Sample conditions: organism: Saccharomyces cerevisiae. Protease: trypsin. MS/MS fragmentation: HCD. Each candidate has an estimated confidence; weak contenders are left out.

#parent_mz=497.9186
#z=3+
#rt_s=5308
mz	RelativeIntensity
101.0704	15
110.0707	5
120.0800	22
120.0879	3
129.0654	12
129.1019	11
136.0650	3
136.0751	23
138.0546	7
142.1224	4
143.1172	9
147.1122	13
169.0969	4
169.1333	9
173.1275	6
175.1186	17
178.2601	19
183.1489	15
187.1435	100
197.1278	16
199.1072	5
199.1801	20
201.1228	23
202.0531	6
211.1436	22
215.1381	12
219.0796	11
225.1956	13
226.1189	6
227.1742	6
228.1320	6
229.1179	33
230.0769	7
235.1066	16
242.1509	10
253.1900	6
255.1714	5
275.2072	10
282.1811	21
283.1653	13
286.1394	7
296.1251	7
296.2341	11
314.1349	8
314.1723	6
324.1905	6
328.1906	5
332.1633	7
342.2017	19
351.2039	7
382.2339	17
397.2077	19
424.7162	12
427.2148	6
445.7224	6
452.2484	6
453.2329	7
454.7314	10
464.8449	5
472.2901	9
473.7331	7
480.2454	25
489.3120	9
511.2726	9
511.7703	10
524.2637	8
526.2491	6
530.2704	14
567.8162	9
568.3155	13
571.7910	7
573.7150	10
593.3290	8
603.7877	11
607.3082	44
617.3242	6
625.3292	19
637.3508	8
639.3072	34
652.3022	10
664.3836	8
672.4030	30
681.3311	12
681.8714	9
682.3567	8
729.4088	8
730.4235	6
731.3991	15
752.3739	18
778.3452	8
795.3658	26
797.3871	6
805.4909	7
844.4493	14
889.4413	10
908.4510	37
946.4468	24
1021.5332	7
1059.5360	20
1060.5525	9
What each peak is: 175.1186 -> y1; 524.2637 -> y3; 637.3508 -> y4; 752.3739 -> y5; 889.4413 -> y6; 946.4468 -> y7; 473.7331 -> y7^2+; 1059.5360 -> y8; 530.2704 -> y8^2+; 603.7877 -> y9^2+; 639.3072 -> y10^2+; 215.1381 -> b2; 571.7910 -> y9-CH4SO^2+; 607.3082 -> y10-CH4SO^2+; 197.1278 -> b2-H2O; 187.1435 -> a2; 332.1633 -> int IAM(ox); 110.0707 -> imm(H); 136.0751 -> imm(Y)
Rank 1: TIAM(ox)LGHDLYWR
ID confidence: 0.99
Modifications: oxidation on M4; Calculated mass: 1490.7340 Da; Mass error: -0.0 ppm; Matched intensity: 30%